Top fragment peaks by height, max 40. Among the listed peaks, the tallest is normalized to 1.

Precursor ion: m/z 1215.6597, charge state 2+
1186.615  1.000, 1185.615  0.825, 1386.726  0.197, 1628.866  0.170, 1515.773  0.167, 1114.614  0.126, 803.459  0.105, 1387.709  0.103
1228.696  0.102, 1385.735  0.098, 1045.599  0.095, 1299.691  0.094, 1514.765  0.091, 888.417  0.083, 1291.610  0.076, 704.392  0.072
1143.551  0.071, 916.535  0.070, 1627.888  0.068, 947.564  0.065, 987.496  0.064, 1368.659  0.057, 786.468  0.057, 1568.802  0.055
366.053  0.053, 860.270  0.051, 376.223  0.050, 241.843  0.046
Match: YLVVTQVLESIPGLDASDIEIR
ID confidence: high
Close rivals: -
Chemical formula: C109H180N26O36 | Bonds covered: 7 of 21 | Source protein: Probable nicotinate-nucleotide adenylyltransferase (nadD, A0A0D8FYX9) | Protein's organism: Ferrimicrobium acidiphilum | Measured neutral mass: 2429.305 Da | Order not fixed by the main ion series: Y1-V3, V4-Q6, S10-I11, P12-D15, A16-R22
Ions assigned: b3+ at 376.223, b6+ at 704.392, b7+ at 803.459, b8+ at 916.535, b9+ at 1045.599, b10-H2O+ at 1114.614, y11+ at 1185.615, y11+ isotope at 1186.615, b11-NH3+ at 1228.696, y13+ at 1385.735, y14+ at 1514.765, b15+ at 1627.888

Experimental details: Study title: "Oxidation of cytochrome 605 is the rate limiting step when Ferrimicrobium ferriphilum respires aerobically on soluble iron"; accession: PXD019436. The sample under study is from Ferrimicrobium acidiphilum DSM 19497. Experimental condition: strain: DSM 19497; material: cells. The proteins had been digested by trypsin. Instrument = Orbitrap Fusion; fragmentation = HCD.